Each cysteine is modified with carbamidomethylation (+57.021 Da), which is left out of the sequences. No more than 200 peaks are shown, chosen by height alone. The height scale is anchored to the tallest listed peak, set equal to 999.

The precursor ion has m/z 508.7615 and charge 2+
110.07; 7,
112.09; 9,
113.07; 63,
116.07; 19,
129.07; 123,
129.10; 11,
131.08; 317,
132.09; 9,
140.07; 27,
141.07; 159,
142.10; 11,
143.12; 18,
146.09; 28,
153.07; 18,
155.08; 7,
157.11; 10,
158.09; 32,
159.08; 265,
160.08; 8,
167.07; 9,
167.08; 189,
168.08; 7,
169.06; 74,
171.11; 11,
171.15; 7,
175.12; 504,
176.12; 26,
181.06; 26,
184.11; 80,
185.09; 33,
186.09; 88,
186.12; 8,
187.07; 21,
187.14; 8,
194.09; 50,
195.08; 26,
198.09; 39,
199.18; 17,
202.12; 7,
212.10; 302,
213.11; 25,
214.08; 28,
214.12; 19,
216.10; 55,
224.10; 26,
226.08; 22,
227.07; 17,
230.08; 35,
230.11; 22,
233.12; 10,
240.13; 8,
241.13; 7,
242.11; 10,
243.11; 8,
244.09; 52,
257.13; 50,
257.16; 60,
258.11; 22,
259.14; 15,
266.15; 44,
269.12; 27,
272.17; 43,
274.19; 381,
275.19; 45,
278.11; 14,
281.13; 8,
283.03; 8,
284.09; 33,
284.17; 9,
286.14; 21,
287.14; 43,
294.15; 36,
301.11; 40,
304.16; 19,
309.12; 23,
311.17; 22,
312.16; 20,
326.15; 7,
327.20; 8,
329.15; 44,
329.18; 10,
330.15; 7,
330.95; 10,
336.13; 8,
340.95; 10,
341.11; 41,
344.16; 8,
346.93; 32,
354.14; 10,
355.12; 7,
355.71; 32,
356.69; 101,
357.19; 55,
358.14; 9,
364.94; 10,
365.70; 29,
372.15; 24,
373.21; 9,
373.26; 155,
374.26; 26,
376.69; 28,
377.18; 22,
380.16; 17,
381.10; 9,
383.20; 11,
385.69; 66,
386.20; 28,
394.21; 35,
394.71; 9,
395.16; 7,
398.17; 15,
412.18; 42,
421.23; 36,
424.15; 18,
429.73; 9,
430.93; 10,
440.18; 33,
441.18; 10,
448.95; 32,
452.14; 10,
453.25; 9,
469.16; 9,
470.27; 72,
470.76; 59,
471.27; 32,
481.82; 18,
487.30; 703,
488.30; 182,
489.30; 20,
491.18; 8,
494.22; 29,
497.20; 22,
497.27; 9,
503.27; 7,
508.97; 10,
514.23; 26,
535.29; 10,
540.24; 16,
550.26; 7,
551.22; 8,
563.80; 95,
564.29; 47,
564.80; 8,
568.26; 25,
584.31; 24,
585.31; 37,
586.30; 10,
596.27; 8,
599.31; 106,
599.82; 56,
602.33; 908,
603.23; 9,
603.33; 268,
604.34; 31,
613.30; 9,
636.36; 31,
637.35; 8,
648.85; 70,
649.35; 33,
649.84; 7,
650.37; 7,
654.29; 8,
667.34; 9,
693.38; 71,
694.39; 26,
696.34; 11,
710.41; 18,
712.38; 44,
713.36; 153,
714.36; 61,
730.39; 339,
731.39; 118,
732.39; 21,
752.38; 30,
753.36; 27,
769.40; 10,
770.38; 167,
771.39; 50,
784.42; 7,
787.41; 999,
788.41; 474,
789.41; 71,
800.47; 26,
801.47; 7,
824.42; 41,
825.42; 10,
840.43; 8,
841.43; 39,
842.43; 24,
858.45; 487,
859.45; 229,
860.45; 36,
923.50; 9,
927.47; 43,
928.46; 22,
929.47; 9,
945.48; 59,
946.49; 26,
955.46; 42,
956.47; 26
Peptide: ASAGQDNVVR (99%)
Modifications: none | Chemical formula: C40H69N15O16 | Precursor error: +3.7 ppm | Intensity explained: 76% | From protein: WD repeat-containing protein 44 (WDR44, Q5JSH3) | Residues: 527-536 | Precursor neutral mass: 1015.508 Da | Order not fixed by the main ion series: none
Labelled peaks: 175.12 y1, 274.19 y2, 373.26 y3, 487.30 y4, 602.33 y5, 730.39 y6, 365.70 y6 2+, 787.41 y7, 394.21 y7 2+, 858.45 y8, 429.73 y8 2+, 945.48 y9, 159.08 b2, 230.11 b3, 287.14 b4, 157.11 y1-H2O, 158.09 y1-NH3, 257.16 y2-NH3, 470.27 y4-NH3, 584.31 y5-H2O, 585.31 y5-NH3, 712.38 y6-H2O, 713.36 y6-NH3, 356.69 y6-H2O 2+, 769.40 y7-H2O, 770.38 y7-NH3, 385.69 y7-NH3 2+, 840.43 y8-H2O, 927.47 y9-H2O, 141.07 b2-H2O, 212.10 b3-H2O, 269.12 b4-H2O, 398.17 b5-NH3, 131.08 a2, 202.12 a3, 259.14 a4, 129.07 AG internal, 186.09 GQ internal, 186.12 NV-CO internal, 198.09 SAG-H2O internal, 214.12 NV internal, 216.10 SAG internal, 230.08 DN internal, 244.09 QD internal, 257.13 AGQ internal, 301.11 GQD internal, 329.15 DNV internal, 344.16 SAGQ internal, 358.14 QDN internal, 372.15 AGQD internal, 112.09 imm(R-NH3), 132.09 a2 isotope, 160.08 b2 isotope, 176.12 y1 isotope, 213.11 b3-H2O isotope, 275.19 y2 isotope, 330.15 DNV internal isotope, 357.19 y6-H2O 2+ isotope, 374.26 y3 isotope, 386.20 y7-NH3 2+ isotope, 394.71 y7 2+ isotope, 488.30 y4 isotope, 489.30 y4 2nd isotope, 603.33 y5 isotope, 604.34 y5 2nd isotope, 714.36 y6-NH3 isotope, 731.39 y6 isotope, 732.39 y6 2nd isotope, 771.39 y7-NH3 isotope, 788.41 y7 isotope, 789.41 y7 2nd isotope, 859.45 y8 isotope, 860.45 y8 2nd isotope, 928.46 y9-H2O isotope, 929.47 y9-H2O 2nd isotope, 946.49 y9 isotope

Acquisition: The analysed material came from Homo sapiens. Ions fragmented via HCD.